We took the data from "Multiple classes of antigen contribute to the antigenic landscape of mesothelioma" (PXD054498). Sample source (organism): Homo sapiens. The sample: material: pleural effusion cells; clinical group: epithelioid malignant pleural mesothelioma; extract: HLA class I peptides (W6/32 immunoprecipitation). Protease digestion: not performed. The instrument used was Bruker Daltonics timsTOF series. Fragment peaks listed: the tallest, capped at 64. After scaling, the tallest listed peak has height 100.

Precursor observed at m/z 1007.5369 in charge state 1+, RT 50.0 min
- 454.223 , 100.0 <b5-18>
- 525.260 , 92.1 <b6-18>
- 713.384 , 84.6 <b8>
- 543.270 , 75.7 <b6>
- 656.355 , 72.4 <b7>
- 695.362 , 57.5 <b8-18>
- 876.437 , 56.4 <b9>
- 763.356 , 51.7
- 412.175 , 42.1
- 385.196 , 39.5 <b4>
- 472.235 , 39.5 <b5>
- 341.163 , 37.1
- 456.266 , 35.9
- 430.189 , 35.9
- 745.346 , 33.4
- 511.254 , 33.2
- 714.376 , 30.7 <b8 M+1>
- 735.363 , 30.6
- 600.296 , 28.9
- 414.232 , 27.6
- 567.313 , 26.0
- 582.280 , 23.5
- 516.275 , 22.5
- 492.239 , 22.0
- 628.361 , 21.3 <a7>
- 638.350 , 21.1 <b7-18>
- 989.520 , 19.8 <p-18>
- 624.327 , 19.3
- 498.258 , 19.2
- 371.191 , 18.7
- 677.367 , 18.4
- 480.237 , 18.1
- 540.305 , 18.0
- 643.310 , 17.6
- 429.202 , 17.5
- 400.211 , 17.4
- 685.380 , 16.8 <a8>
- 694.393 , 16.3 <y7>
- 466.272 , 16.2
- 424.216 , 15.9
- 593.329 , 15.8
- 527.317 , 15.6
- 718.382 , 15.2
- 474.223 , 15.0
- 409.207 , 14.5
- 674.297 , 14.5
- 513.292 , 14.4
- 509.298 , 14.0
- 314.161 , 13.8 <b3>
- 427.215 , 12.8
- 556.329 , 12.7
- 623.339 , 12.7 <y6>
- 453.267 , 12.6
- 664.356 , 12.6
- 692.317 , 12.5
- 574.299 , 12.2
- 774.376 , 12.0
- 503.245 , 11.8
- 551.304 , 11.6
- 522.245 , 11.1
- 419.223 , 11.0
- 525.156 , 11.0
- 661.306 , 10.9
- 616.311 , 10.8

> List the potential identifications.
AEIASALGYL, probability 0.99